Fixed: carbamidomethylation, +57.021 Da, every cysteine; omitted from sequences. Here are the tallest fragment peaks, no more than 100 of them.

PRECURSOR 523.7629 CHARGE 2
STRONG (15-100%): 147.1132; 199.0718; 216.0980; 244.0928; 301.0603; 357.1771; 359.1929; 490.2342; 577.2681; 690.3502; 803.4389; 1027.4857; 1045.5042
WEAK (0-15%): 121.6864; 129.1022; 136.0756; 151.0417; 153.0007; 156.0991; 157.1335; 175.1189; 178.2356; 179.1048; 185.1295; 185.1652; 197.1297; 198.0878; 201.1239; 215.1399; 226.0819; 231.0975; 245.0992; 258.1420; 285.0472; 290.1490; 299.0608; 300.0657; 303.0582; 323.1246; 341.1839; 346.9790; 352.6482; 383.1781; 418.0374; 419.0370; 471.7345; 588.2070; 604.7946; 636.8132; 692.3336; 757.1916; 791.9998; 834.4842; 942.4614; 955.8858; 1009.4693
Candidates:
1. NEILSMPDK (confidence 99%)
Explained intensity: 57% | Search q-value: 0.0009 | Source protein: Uncharacterized protein LOC113499841 isoform X1 (LOC113499841, A0A7E5W6S0) | Organism: Trichoplusia ni | Order not fixed by the main ion series: N1-E2, P7-D8
Annotation:
359.1929: y3
690.3502: y6
803.4389: y7
244.0928: b2
577.2681: y5
216.0980: a2
357.1771: b3
490.2342: y4
147.1132: y1
201.1239: internal LS
226.0819: b2-H2O
129.1022: y1-H2O
341.1839: y3-H2O

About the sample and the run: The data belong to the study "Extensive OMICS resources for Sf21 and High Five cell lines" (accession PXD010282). Species listed for the study: Spodoptera frugiperda and Trichoplusia ni. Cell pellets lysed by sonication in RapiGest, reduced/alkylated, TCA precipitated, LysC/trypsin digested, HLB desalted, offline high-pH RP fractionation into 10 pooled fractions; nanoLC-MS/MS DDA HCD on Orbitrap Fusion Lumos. Conditions of this sample: strain: High Five; material: cells; extract: tryptic peptides, high pH reversed-phase prefractionated; method: MaxQuant Andromeda peak list, HCD FTMS. Proteolysis: trypsin. Fragment m/z values are singly charged equivalents where a charge could be assigned, and as recorded otherwise.